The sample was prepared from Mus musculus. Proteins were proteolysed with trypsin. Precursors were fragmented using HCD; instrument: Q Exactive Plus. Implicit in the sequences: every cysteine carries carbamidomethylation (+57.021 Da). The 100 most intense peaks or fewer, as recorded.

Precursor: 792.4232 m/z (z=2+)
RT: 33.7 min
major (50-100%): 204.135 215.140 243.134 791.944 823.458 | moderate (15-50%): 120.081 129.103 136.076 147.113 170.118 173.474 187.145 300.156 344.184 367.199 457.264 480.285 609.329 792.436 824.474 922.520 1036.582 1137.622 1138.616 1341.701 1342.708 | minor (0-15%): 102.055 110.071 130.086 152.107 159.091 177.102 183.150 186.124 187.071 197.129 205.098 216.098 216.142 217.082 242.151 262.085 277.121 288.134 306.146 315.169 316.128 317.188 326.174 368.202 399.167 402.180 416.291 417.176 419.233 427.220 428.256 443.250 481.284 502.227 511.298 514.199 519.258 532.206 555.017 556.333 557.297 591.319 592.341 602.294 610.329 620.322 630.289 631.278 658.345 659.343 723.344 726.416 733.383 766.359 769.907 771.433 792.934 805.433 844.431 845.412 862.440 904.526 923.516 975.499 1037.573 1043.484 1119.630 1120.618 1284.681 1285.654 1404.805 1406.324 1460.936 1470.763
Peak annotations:
147.113 → y1
204.135 → y2
367.199 → y3
480.285 → y4
609.329 → y5
823.458 → y6
922.520 → y7
1036.582 → y8
1137.622 → y9
1284.681 → y10
1341.701 → y11
1470.763 → y12
243.134 → b2
300.156 → b3
975.499 → b8
129.103 → y1-H2O
130.086 → y1-NH3
186.124 → y2-H2O
591.319 → y5-H2O
805.433 → y6-H2O
904.526 → y7-H2O
215.140 → a2
177.102 → internal-GF-CO
187.071 → internal-EG
205.098 → internal-GF
216.098 → internal-TN
288.134 → internal-GFT-H2O
306.146 → internal-GFT
315.169 → internal-TNV
326.174 → internal-K(hib)E-H2O
344.184 → internal-K(hib)E
443.250 → internal-VK(hib)E
457.264 → internal-K(hib)EL
556.333 → internal-VK(hib)EL
557.297 → internal-NVK(hib)E
102.055 → immonium E
120.081 → immonium F
136.076 → immonium Y
216.142 → a2+i
368.202 → y3+i
481.284 → y4+i
610.329 → y5+i
923.516 → y7+i
1138.616 → y9+i
1342.708 → y11+i
Peptide call: IEGFTNVK(hib)ELYGK
Posterior probability: 90%
Could also be: -
PTMs: hydroxyisobutyrylation on K8
Molecular formula: C73H114N16O23
Theoretical neutral mass: 1582.8243 Da
Precursor error: +4.8 ppm
Explained intensity: 66%
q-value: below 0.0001
Organism: Mus musculus